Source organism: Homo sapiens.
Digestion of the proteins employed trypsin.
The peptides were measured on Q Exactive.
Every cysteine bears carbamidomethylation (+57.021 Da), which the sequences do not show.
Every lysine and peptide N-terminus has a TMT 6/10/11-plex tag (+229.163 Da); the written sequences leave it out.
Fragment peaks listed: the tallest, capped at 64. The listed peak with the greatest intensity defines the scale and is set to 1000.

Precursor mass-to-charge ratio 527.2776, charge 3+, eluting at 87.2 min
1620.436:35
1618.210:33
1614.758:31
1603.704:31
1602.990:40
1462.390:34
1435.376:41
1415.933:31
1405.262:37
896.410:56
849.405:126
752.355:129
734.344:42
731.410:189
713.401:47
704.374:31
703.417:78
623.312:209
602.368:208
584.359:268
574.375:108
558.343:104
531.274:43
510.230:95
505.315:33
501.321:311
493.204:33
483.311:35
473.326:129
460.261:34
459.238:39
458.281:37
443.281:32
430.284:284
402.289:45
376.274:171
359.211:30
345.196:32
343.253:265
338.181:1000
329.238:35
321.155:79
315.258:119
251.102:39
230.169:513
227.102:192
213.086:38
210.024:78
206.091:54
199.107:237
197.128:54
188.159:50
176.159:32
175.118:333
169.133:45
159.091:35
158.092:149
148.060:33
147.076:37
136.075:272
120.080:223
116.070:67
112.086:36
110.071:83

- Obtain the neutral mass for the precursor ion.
  1578.811 Da; that is (m/z − 1.00728) times 3.

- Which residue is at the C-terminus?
  Arginine (R)

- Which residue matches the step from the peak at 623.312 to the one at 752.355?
  The match is glutamate (E): gap 129.043, residue mass 129.043.

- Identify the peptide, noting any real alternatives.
  LSATEPELGDYR [0.99]

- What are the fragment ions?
  y1 +R: 175.118
y2 +Y: 338.181
y4 +GD: 510.230
y5 +L: 623.312
y6 +E: 752.355
y7 +P: 849.405
b1 +L: 343.253
b2 +S: 430.284
b3 +A: 501.321
b4 +T: 602.368
b5 +E: 731.410
y1-NH3: 158.092
y2-NH3: 321.155
y4-NH3: 493.204
y6-H2O: 734.344
b3-H2O: 483.311
b4-H2O: 584.359
b5-H2O: 713.401
a1: 315.258
a2: 402.289
a3: 473.326
a4: 574.375
a5: 703.417
internal-EP-CO: 199.107
internal-EP: 227.102
imm(R-NH3): 112.086
imm(Y): 136.075
tag ion: 230.169

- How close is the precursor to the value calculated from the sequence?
  The calculated m/z comes out at 527.2770, for an error of +1.1 ppm.

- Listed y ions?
  y1, y2, y4, y5, y6 and y7.

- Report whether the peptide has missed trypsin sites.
  No missed cleavages.